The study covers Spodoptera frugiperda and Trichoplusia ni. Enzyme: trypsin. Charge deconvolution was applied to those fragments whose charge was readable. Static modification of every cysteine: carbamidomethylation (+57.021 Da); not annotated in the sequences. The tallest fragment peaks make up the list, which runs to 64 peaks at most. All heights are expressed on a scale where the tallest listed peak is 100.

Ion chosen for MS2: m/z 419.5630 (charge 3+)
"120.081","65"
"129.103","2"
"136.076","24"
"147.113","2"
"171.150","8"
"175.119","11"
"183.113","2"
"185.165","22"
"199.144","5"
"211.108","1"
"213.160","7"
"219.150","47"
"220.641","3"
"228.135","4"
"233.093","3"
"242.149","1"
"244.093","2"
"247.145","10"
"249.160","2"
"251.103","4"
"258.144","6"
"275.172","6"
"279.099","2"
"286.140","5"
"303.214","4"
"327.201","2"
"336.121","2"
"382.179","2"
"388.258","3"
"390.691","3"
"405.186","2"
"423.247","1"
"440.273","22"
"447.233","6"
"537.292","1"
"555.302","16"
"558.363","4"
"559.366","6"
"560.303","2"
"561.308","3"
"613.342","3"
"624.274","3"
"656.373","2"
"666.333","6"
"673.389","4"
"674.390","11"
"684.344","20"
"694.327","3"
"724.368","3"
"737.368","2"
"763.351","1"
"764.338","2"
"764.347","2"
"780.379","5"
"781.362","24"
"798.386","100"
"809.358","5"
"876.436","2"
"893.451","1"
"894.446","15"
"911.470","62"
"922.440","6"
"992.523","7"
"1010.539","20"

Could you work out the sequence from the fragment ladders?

Taking the precursor at m/z 419.5630 with its charge of 3+, we get a neutral mass of 1255.667 Da.

Beginning at water plus a proton (19.018), read the y ions from the C-terminus:
y1 175.119: +156.101 = R
y2 303.214: +128.095 = K
y3 440.273: +137.059 = H
y4 555.302: +115.029 = D
y5 684.344: +129.042 = E
y6 798.386: +114.042 = N
y7 911.470: +113.084 = L/I
y8 1010.539: +99.069 = V
MH+ - last y ion: 246.14 = a gap, perhaps F + V

Together the steps give [gap 246.14]VLNEDHKR, with each open stretch written as its mass. Read L as L or I.

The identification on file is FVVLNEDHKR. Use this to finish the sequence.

246.14 Da is FV, whose residues add up to 246.137.
Its calculated mass is 1255.667 Da, and the precursor gives 1255.667.

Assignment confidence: confident
Peak assignments: 120.08: imm(F); 171.15: VV-CO internal; 175.12: y1; 185.17: VL-CO internal; 199.14: VV internal; 213.16: VL internal; 219.15: a2; 220.64: y3^2+; 228.14: LN internal; 244.09: NE internal; 247.15: b2; 303.21: y2; 327.20: VLN internal; 390.69: y6-H2O^2+; 423.25: y3-NH3; 440.27: y3; 447.23: y7-H2O^2+; 537.29: y4-H2O; 555.30: y4; 666.33: y5-H2O; 684.34: y5; 780.38: y6-H2O; 781.36: y6-NH3; 798.39: y6; 894.45: y7-NH3; 911.47: y7; 992.52: y8-H2O; 1010.54: y8